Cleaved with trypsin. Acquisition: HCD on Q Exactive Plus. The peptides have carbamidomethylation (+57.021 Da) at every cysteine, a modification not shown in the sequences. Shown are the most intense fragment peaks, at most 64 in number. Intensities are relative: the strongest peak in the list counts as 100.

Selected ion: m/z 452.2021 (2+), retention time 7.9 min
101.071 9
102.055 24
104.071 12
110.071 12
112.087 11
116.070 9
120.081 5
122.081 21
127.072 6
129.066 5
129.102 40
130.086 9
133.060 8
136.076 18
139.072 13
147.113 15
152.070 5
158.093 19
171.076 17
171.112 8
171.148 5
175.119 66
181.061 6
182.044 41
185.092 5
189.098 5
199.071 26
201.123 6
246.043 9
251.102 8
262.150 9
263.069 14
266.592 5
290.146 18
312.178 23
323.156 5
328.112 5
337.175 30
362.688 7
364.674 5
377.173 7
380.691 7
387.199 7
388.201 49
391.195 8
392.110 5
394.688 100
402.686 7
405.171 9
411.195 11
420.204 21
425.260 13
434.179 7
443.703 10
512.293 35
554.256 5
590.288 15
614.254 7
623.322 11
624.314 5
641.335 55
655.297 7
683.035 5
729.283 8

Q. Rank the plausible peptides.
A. DM[Oxidation]ESIHR
Confidence: secure, 99%
Also possible: none close

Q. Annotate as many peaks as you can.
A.
y(1) 175.119
y(2) 312.178
y(3) 425.260
y(4) 512.293
y(5) 641.335
y(6) 2+ 394.688
b(2) 263.069
b(3) 392.110
b(6) 729.283
y(1)-NH3 158.093
y(5)-H2O 623.322
y(5)-NH3 624.314
y(6)-CH4SO 2+ 362.688
b(2)-CH4SO 199.071
b(3)-CH4SO 328.112
prec-CH4SO 2+ 420.204
immonium E 102.055
immonium H 110.071
immonium R-NH3 112.087

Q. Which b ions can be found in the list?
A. b2, b3 and b6.

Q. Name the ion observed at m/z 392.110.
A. The peak at m/z 392.110 is b(3): the first 3 residues (DME), charge 1+.